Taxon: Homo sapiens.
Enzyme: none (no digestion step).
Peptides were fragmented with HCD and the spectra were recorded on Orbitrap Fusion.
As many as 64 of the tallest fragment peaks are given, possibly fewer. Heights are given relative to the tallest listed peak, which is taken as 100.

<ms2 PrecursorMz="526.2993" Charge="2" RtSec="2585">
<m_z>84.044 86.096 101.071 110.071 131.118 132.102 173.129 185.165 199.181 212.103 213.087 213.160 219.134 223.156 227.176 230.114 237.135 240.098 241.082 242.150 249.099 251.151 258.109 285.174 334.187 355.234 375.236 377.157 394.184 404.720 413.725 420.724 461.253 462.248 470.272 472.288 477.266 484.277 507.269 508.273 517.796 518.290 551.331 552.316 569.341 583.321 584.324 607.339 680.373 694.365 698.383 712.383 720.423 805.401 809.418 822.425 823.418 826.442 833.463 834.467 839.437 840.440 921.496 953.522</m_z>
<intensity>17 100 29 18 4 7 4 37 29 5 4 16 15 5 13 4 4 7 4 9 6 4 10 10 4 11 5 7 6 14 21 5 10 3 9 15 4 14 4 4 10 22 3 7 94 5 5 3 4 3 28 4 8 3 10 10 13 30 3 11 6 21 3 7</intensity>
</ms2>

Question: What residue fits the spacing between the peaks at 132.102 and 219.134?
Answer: The spacing of 87.032 matches serine (S), whose residue mass is 87.032.

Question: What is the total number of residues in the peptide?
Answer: Peptide length = 9 residues.

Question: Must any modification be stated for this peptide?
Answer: No reportable modification.

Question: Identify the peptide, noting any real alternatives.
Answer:
  VLQQHINSL, probable

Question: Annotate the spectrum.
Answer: 132.102 = y1; 219.134 = y2; 583.321 = y5; 839.437 = y7; 213.160 = b2; 833.463 = b7; 185.165 = a2; 394.184 = QQH internal; 507.269 = LQQH internal; 84.044 = Q-NH3 immonium; 86.096 = L/I immonium; 101.071 = Q immonium; 110.071 = H immonium
Apparently also in the isolation window: LLQEPPRTV (2+, m/z 526.81): 227.176 = b2; 355.234 = b3; 375.236 = y3; 472.288 = y4; 484.277 = b4; 569.341 = y5; 698.383 = y6; 826.442 = y7